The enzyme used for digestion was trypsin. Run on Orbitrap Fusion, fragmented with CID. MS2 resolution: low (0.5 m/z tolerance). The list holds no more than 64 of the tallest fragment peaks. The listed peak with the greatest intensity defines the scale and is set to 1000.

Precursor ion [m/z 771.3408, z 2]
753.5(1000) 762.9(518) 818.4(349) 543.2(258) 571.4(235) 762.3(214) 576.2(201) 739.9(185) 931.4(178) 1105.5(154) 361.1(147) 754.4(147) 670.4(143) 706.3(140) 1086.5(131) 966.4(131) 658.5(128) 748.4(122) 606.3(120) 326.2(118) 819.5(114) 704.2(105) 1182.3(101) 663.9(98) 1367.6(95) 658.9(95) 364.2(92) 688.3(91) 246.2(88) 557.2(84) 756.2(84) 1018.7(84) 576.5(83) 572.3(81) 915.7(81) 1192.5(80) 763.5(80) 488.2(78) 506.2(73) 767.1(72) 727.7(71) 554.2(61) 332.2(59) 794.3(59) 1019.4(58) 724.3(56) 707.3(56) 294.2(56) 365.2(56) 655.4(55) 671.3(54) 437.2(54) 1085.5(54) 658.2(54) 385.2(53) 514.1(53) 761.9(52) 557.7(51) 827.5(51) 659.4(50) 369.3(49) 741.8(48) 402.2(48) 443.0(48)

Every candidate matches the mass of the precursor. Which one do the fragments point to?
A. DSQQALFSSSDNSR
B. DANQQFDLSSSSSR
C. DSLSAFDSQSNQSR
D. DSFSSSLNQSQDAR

D, i.e. DSFSSSLNQSQDAR.

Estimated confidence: very strong
Identified fragments: {"246.2": "y2+", "332.2": "b3-H2O+", "361.1": "y3+", "437.2": "b4+", "506.2": "b5-H2O+", "576.2": "y5+", "670.4": "y12++", "704.2": "y6+", "706.3": "b7-H2O+", "724.3": "b7+", "762.3": "p-H2O++", "818.4": "y7+", "819.5": "y7+ M+1", "931.4": "y8+", "966.4": "b9+", "1105.5": "y10+", "1192.5": "y11+", "1367.6": "b13+"}